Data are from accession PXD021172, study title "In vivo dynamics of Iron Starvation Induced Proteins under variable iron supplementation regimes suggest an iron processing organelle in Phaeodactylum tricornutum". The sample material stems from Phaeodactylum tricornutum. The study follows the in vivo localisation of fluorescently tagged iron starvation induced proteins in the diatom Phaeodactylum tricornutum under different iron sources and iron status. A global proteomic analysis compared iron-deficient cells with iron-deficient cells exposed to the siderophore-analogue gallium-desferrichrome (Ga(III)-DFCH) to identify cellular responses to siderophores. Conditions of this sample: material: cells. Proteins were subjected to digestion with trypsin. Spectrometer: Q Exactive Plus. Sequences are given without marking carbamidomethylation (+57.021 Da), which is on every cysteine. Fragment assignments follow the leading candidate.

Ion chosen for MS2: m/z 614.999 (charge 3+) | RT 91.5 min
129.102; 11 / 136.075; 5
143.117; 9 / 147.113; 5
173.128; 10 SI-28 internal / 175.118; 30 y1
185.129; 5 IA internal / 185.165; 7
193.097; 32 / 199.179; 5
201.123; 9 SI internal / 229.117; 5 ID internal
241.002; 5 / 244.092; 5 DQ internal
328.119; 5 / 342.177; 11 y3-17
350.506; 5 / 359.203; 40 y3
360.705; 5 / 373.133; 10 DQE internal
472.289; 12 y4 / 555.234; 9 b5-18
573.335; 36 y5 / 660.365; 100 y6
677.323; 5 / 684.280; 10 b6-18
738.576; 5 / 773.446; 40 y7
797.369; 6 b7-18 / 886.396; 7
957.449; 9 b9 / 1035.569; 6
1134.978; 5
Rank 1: ESIDQEIAALISTIPSR [90%]
Formula: C79H135N21O29 | Theoretical neutral mass: 1841.9735 Da | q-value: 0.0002 | Organism: Phaeodactylum tricornutum | Precursor neutral mass: 1841.975 Da